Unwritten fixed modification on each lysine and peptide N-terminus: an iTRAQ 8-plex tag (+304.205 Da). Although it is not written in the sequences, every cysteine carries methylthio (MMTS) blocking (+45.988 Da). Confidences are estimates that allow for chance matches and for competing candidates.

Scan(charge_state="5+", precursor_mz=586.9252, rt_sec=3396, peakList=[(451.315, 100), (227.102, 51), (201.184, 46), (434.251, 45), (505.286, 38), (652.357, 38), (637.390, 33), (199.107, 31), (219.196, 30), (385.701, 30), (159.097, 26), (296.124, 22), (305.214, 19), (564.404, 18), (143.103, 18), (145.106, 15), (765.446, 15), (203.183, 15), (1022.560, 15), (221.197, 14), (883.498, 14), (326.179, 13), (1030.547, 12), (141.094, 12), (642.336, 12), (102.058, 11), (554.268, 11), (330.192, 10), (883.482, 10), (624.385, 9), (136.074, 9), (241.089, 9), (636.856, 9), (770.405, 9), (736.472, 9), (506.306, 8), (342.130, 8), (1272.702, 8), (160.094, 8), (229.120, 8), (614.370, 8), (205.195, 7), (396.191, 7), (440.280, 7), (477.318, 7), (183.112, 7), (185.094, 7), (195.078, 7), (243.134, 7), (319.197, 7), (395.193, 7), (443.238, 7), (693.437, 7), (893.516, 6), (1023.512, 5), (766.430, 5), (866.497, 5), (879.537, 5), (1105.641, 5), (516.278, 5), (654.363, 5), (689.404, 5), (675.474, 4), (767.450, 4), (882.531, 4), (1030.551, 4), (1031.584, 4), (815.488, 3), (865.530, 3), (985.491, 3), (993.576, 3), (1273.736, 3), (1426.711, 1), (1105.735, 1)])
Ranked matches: {"EAHQLFLEPEVLDPESVELK": "99%"}
Chemical formula: C119[13C]14H212N30[15N]2O41 | Monoisotopic mass: 2929.5898 Da | Precursor mass error: -0.1 ppm | Protein's organism: Homo sapiens | Neutral mass: 2929.590 Da | Order not shown by the fragments: L7-E8, P9-D13, P14-E15, S16-V17
Peak identities: 451.315: y1, 564.404: y2, 693.437: y3, 879.537: y5, 440.280: y5^2, 1105.641: y7, 434.251: b1, 505.286: b2, 642.336: b3, 770.405: b4, 385.701: b4^2, 883.498: b5, 1030.551: b6, 1272.702: b8, 636.856: b8^2, 342.130: int(DPE)

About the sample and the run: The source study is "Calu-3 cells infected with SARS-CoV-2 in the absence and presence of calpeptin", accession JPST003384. Sample from Homo sapiens. The sample: strain: Calu-3; material: cells. The protease used was trypsin. The mass spectrometer was TripleTOF 5600.